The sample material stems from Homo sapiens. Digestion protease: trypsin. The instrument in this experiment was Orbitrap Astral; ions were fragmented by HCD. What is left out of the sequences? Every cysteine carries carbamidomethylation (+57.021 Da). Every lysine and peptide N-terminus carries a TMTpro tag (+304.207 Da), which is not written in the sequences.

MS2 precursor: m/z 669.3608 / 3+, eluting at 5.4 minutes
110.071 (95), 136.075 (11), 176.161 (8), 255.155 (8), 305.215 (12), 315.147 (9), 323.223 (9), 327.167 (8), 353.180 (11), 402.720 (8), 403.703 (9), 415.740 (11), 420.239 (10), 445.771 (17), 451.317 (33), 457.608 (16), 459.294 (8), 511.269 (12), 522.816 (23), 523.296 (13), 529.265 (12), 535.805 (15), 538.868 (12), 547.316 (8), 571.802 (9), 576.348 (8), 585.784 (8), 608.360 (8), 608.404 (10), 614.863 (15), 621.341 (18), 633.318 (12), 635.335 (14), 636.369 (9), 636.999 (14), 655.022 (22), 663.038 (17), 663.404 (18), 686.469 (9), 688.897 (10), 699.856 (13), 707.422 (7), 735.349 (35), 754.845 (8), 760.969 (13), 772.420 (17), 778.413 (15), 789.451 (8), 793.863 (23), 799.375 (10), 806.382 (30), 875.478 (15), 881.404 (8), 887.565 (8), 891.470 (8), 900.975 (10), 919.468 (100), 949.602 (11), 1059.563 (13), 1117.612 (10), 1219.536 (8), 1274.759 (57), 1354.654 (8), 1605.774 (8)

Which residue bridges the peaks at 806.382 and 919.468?
The spacing comes out at 113.086. That corresponds to leucine or isoleucine (L/I), residue mass 113.084.

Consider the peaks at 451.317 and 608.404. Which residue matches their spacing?
The gap amounts to 157.087; the matching residue is arginine (R) with citrullination at residue mass 157.085.

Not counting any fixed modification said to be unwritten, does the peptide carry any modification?
Yes. Modification entry: citrullination on R11.

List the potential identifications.
DAEDALHNLDR[Deamidated]K [0.90]

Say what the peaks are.
110.071 (H immonium), 305.215 (tag ion), 420.239 (b_1), 451.317 (y_1), 535.805 (y_6-NH3++), 585.784 (b_8++), 608.404 (y_2), 633.318 (b_9-H2O++), 636.369 (y_8++), 735.349 (b_4), 806.382 (b_5), 891.470 (a_6), 919.468 (b_6)